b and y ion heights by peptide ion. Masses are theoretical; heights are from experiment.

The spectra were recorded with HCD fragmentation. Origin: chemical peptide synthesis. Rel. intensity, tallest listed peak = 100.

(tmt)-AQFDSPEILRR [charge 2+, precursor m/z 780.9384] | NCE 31
(175.119,58) = y1
(301.207,10) = b1
(331.220,1) = y2
(429.266,10) = b2
(435.761,3) = y7++
(444.304,2) = y3
(557.388,7) = y4
(576.334,4) = b3
(630.838,3) = y10++
(691.361,100) = b4
(693.883,24) = b10++
(778.393,13) = b5
(783.484,6) = y6
(870.516,63) = y7
(985.543,4) = y8
(1004.489,20) = b7
(1117.573,10) = b8
(1132.611,2) = y9
(1230.657,9) = b9
(1260.670,4) = y10
(1386.758,51) = b10

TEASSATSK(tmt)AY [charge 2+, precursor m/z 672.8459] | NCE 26
(231.098,52) = b2
(253.118,4) = y2
(302.135,33) = b3
(389.167,12) = b4
(476.199,6) = b5
(546.790,16) = b9++
(547.236,13) = b6
(557.801,13) = y9++
(582.309,22) = b10++
(610.376,26) = y3
(648.284,10) = b7
(697.408,60) = y4
(798.456,100) = y5
(869.493,55) = y6
(956.525,56) = y7
(1043.557,57) = y8
(1114.594,45) = y9

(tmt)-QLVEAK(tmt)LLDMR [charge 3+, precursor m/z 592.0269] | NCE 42
(175.119,18) = y1
(306.159,100) = y2
(358.229,19) = b1
(421.186,2) = y3
(471.313,12) = b2
(534.270,1) = y4
(538.328,3) = y7++
(564.363,13) = b6++
(570.381,7) = b3
(620.905,6) = b7++
(647.354,1) = y5
(652.384,1) = y9++
(677.447,3) = b8++
(699.424,7) = b4
(708.926,2) = y10++
(734.961,21) = b9++
(800.481,2) = b10++
(1204.692,1) = y8

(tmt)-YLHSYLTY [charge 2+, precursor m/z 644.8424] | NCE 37
(182.081,10) = y1
(283.129,13) = y2
(365.708,100) = b4++
(393.234,17) = b1
(447.240,17) = b5++
(503.782,4) = b6++
(506.318,50) = b2
(643.377,22) = b3
(730.409,22) = b4
(893.472,6) = b5
(1006.556,1) = b6